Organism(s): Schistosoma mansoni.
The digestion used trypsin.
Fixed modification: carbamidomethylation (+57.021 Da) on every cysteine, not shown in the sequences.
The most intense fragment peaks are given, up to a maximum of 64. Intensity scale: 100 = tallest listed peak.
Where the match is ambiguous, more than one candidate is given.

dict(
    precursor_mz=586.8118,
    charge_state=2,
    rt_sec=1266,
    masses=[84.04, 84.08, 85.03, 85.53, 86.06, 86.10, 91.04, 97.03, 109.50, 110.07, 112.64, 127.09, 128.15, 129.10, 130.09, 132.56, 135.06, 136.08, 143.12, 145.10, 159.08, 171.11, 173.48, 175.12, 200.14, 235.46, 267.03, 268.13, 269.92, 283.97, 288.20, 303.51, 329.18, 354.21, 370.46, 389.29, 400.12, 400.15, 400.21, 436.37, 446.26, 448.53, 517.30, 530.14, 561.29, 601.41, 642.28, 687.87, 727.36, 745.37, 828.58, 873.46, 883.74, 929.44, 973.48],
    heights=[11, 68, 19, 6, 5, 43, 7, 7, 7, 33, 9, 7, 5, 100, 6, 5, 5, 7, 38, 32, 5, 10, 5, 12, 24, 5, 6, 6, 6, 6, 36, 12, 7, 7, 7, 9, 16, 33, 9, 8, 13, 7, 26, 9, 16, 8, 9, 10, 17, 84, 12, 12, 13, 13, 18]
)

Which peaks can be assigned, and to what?
84.04 (E-H2O immonium), 84.08 (K-NH3 immonium), 86.10 (L/I immonium), 129.10 (y1-H2O+), 130.09 (y1-NH3+), 200.14 (b2+), 329.18 (b3+), 446.26 (y4+), 561.29 (y5+), 727.36 (b7+), 745.37 (y7+), 973.48 (y9+)

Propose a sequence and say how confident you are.
AKEVPSN[+0.9840]GLEK - 99%

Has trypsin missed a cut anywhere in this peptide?
1 (after K2).

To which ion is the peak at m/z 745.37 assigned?
The annotation at m/z 745.37 is y7+, which stands for the last 7 residues (PSNGLEK), charge 1+.

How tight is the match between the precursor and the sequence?
From the calculated m/z, 586.8115, an error of +0.5 ppm follows.